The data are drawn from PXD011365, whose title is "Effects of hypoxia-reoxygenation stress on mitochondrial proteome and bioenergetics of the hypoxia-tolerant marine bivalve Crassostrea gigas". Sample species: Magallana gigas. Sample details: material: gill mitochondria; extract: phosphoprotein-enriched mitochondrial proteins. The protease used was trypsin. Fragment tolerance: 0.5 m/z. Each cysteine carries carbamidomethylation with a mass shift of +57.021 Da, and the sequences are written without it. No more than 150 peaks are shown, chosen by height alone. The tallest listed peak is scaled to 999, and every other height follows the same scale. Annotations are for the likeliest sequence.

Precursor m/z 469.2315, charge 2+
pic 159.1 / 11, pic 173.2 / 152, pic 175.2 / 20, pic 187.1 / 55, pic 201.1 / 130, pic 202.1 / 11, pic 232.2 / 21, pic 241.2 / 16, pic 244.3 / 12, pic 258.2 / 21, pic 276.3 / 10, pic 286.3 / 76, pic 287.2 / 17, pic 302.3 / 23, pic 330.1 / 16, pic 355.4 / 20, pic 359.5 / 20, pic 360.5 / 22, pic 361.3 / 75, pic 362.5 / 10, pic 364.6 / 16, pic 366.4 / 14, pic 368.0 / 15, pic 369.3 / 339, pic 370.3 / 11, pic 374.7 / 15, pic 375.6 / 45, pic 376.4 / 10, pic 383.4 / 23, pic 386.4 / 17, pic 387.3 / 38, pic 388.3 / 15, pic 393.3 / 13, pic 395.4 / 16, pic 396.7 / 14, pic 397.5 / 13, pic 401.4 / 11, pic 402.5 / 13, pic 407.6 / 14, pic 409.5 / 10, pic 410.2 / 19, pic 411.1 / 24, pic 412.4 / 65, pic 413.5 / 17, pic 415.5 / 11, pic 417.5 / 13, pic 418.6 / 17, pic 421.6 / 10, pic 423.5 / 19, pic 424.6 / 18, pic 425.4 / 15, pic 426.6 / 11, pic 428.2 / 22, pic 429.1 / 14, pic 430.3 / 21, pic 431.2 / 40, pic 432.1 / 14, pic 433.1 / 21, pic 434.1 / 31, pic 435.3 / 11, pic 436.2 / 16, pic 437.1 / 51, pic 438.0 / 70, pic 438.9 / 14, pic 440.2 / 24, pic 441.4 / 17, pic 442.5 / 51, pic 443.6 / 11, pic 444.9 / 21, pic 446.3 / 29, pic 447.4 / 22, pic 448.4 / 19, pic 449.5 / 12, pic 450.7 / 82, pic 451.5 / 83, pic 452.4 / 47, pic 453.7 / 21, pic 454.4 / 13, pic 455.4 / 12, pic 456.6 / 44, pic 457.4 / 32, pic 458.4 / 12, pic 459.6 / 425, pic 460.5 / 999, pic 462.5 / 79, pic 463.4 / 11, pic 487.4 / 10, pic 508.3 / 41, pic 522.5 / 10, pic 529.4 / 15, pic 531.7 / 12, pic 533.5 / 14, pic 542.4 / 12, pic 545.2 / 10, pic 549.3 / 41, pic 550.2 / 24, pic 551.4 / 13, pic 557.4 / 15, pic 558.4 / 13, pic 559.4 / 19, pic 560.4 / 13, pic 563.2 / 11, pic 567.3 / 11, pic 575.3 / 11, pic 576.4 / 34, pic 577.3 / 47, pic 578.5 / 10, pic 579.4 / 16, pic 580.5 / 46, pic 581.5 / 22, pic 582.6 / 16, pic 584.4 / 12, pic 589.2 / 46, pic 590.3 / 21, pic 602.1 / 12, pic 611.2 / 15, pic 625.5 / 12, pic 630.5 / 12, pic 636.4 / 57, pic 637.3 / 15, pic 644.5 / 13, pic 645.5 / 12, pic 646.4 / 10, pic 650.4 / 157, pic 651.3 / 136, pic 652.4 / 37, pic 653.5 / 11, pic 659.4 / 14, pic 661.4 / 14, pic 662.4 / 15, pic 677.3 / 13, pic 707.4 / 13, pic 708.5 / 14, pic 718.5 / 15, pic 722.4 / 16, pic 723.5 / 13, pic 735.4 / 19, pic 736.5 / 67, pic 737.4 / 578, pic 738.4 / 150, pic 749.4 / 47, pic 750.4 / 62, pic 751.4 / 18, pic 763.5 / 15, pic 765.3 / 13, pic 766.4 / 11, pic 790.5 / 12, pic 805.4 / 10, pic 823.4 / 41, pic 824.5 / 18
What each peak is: 361.3 y2+ +WR, 508.3 y3+ +M(ox), 636.4 y4+ +Q, 737.4 y5+ +T, 369.3 y5++, 201.1 b2+ +TV, 302.3 b3+ +T, 430.3 b4+ +Q, 577.3 b5+ +M(ox), 173.2 a2+, 549.3 a5+, 460.5 p-H2O++, 362.5 y2+ M+1, 578.5 b5+ M+1, 637.3 y4+ M+1, 738.4 y5+ M+1
Proposed sequence: TVTQM(ox)WR
Match confidence: 0.99
Mods: oxidation on M5 | Formula: C40H64N12O12S | Precursor error: -0.3 ppm | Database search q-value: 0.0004